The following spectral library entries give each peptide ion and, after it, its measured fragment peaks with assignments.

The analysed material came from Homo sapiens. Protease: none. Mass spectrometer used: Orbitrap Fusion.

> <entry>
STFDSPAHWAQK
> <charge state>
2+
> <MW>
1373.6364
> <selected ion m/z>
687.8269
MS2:
- 110.071 (112) [immonium H]
- 116.071 (112)
- 120.081 (742) [immonium F]
- 129.102 (328) [y1-H2O]
- 130.086 (114) [y1-NH3]
- 136.076 (178)
- 143.082 (126)
- 147.113 (135) [y1]
- 159.113 (982)
- 161.092 (230) [a2]
- 173.444 (431)
- 187.108 (355)
- 189.087 (301) [b2]
- 212.103 (126)
- 221.129 (114)
- 263.102 (146) [internal-FD]
- 275.171 (90) [y2]
- 306.157 (85) [internal-PAH]
- 317.138 (104)
- 317.164 (131)
- 317.186 (90)
- 346.209 (107) [y3]
- 402.248 (82)
- 419.227 (99) [y7^2]
- 422.264 (93)
- 422.296 (72)
- 462.740 (263) [y8^2]
- 473.874 (73)
- 532.289 (416) [y4]
- 551.274 (81)
- 563.274 (107) [internal-PAHWA]
- 589.767 (103)
- 593.784 (112) [y10^2]
- 601.033 (75)
- 635.285 (139)
- 643.553 (89)
- 669.207 (84)
- 669.347 (404) [y5]
- 691.335 (124) [internal-PAHWAQ]
- 712.420 (107)
- 740.383 (168) [y6]
- 765.335 (101)
- 774.826 (90)
- 833.790 (87)
- 837.437 (1000) [y7]
- 844.348 (183)
- 880.875 (111)
- 881.009 (151)
- 881.108 (112)
- 893.391 (104)
- 914.391 (99)
- 924.469 (484) [y8]
- 952.545 (90)
- 959.373 (355)
- 974.387 (132)
- 980.537 (295)
- 1009.699 (106)
- 1039.499 (487) [y9]
- 1058.440 (121)
- 1059.431 (128)
- 1100.475 (139) [b10]
- 1186.569 (274) [y10]
- 1188.485 (140)
- 1231.859 (118)
Posterior probability: 0.99

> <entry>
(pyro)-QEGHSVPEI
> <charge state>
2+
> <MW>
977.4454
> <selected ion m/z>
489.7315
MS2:
- 101.070 (42) [immonium Q]
- 102.055 (33) [immonium E]
- 106.887 (16)
- 110.071 (119) [immonium H]
- 120.081 (152)
- 129.102 (151)
- 132.102 (343) [y1]
- 133.354 (17)
- 135.050 (18)
- 136.076 (163)
- 141.314 (17)
- 141.320 (19)
- 161.769 (25)
- 167.093 (35)
- 173.438 (37)
- 173.446 (61)
- 174.713 (25)
- 182.129 (68)
- 183.113 (51)
- 197.129 (48) [internal-VP]
- 199.108 (165) [internal-PE-CO]
- 200.138 (23)
- 202.083 (21)
- 219.995 (21)
- 227.103 (276) [internal-PE]
- 228.135 (25)
- 241.082 (24) [b2]
- 243.134 (161) [y2-H2O]
- 246.235 (25)
- 258.590 (22)
- 258.931 (22)
- 261.145 (23) [y2]
- 270.146 (41)
- 286.152 (23)
- 288.133 (27)
- 297.138 (140)
- 317.430 (40)
- 317.463 (36)
- 317.487 (35)
- 317.509 (40)
- 340.186 (28) [y3-H2O]
- 341.219 (108)
- 358.197 (115) [y3]
- 390.932 (27)
- 407.168 (618) [a4]
- 418.997 (119)
- 422.652 (34)
- 435.163 (699) [b4]
- 446.201 (31)
- 476.191 (49)
- 492.187 (42)
- 494.199 (265) [a5]
- 504.185 (1000) [b5-H2O]
- 522.195 (894) [b5]
- 575.259 (350)
- 593.269 (309) [a6]
- 603.252 (948) [b6-H2O]
- 621.263 (579) [b6]
- 625.254 (45)
- 718.078 (34)
- 773.409 (40)
- 787.311 (38)
- 847.359 (140) [b8]
- 881.964 (43)
Posterior probability: 0.99

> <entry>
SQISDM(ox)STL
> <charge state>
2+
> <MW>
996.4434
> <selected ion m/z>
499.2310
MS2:
- 105.066 (390)
- 110.071 (37)
- 125.071 (45)
- 132.102 (232) [y1]
- 143.082 (66)
- 153.066 (45)
- 161.092 (39)
- 164.034 (57)
- 171.077 (68)
- 181.061 (263)
- 182.045 (56)
- 187.145 (61)
- 188.103 (52) [a2]
- 189.087 (56)
- 197.129 (80)
- 198.088 (44) [b2-H2O]
- 199.072 (138) [b2-NH3]
- 201.124 (33)
- 215.139 (74) [y2-H2O]
- 216.098 (1000) [b2]
- 217.065 (71)
- 233.150 (134) [y2]
- 235.075 (39)
- 263.070 (150)
- 268.093 (44)
- 284.161 (156)
- 286.104 (64)
- 298.141 (54) [internal-ISD-H2O]
- 312.156 (40) [b3-NH3]
- 316.151 (158) [internal-ISD]
- 329.182 (122) [b3]
- 332.092 (126) [internal-SDM(ox)-H2O]
- 350.102 (270) [internal-SDM(ox)]
- 360.086 (58)
- 371.193 (35)
- 381.176 (33)
- 399.188 (40) [b4-NH3]
- 401.113 (47)
- 409.173 (32)
- 416.215 (36) [b4]
- 419.124 (111)
- 427.183 (70)
- 431.197 (33)
- 437.134 (38) [internal-SDM(ox)S]
- 463.187 (139) [internal-ISDM(ox)]
- 468.210 (36)
- 496.205 (36)
- 502.161 (57)
- 504.213 (34)
- 513.231 (58) [b5-H2O]
- 514.217 (42) [b5-NH3]
- 520.172 (69)
- 531.242 (107) [b5]
- 532.208 (52)
- 537.313 (47)
- 546.224 (35)
- 551.248 (36)
- 569.258 (61)
- 615.245 (48)
- 633.256 (114)
- 643.241 (32)
- 660.269 (32) [b6-H2O]
- 678.278 (66) [b6]
- 747.299 (31) [b7-H2O]
Posterior probability: 0.99

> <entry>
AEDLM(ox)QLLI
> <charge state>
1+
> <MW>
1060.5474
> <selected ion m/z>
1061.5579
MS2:
- 144.614 (50)
- 173.445 (1000)
- 180.103 (93)
- 180.148 (57)
- 201.088 (99) [b2]
- 214.155 (90)
- 242.150 (67)
- 246.656 (77)
- 255.962 (77)
- 261.128 (74)
- 276.102 (594)
- 312.157 (114)
- 316.039 (212)
- 316.072 (133)
- 316.096 (138)
- 316.116 (808) [b3]
- 316.135 (142)
- 376.154 (135) [internal-DLM(ox)]
- 389.187 (772) [internal-LM(ox)Q]
- 401.205 (243) [a4]
- 420.785 (140)
- 420.828 (107)
- 420.863 (164)
- 429.199 (281) [b4]
- 463.151 (98)
- 487.190 (145)
- 504.216 (186) [internal-DLM(ox)Q]
- 512.237 (168) [b5-CH4SO]
- 576.237 (322) [b5]
- 587.797 (125)
- 623.272 (163)
- 640.298 (213) [b6-CH4SO]
- 647.579 (112)
- 704.295 (193) [b6]
- 736.355 (145)
- 753.377 (219) [b7-CH4SO]
- 772.361 (152)
- 877.888 (156)
- 878.021 (151)
- 878.126 (145)
Posterior probability: 0.99

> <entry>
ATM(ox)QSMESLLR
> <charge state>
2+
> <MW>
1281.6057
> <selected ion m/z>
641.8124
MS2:
- 101.537 (12)
- 102.406 (16)
- 103.952 (15)
- 120.670 (15)
- 126.117 (17)
- 129.102 (35)
- 133.179 (16)
- 134.998 (21)
- 141.162 (20)
- 159.645 (20)
- 165.070 (84)
- 166.288 (22)
- 167.083 (25)
- 173.092 (33) [b2]
- 173.437 (80)
- 173.447 (244)
- 175.120 (117) [y1]
- 199.072 (28)
- 214.054 (39)
- 249.090 (23) [internal-TM(ox)]
- 255.860 (30)
- 257.078 (27)
- 259.075 (81)
- 276.101 (60) [internal-M(ox)Q]
- 276.396 (27)
- 302.118 (54) [b3-H2O]
- 317.315 (43)
- 317.343 (43)
- 317.368 (55)
- 317.389 (44)
- 422.524 (33)
- 422.556 (48)
- 488.319 (212) [y4]
- 538.254 (126)
- 562.769 (37)
- 617.362 (277) [y5]
- 748.404 (469) [y6]
- 797.630 (43)
- 817.427 (52) [y7-H2O]
- 835.437 (1000) [y7]
- 881.457 (81)
- 881.572 (89)
- 909.385 (48)
- 928.459 (54)
- 938.577 (126)
- 945.483 (98) [y8-H2O]
- 946.464 (292) [y8-NH3]
- 963.495 (856) [y8]
- 1029.499 (47)
- 1046.527 (90) [y9-CH4SO]
- 1203.663 (48)
Posterior probability: 0.99